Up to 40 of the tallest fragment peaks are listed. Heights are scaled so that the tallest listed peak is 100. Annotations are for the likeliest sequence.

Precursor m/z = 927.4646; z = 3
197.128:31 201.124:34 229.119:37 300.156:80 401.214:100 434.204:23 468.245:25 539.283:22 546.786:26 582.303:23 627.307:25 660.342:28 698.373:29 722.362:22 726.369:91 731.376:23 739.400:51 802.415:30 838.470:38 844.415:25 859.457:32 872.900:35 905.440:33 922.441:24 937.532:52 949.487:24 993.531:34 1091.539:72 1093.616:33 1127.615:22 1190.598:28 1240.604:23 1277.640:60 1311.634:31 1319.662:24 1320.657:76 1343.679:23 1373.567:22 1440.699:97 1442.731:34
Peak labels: 539.283: y5 | 546.786: b10-H2O²⁺ | 582.303: b11-H2O²⁺ | 627.307: b5 | 660.342: y13-H2O²⁺ | 698.373: a6 | 722.362: b13²⁺ | 726.369: b6 | 739.400: y7 | 838.470: y8 | 872.900: b16²⁺ | 922.441: b17²⁺ | 937.532: y9 | 1093.616: y11 | 1311.634: b12-NH3 | 1319.662: y13-H2O | 1320.657: y13-NH3
Possible sequences:
1. FRGEHVPSLSAFDDEGVVVSLGTFSK - 90%
Formula: C125H190N32O40
Precursor error: -3.5 ppm
Explained intensity: 41%
Bond coverage: 9 of 25
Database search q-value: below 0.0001
Protein's organism: Myxococcus xanthus
Observed mass: 2779.372 Da
Order not shown by the fragments: F1-H5, P7-D13, D14-E15, S20-L21, G22-K26

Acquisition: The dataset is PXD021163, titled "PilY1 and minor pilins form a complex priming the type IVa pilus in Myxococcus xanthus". Organism of origin: Myxococcus xanthus DK 1622. Sample details: strain: DK1622 derivative. Protein cleavage by trypsin. Acquisition instrument: Q Exactive.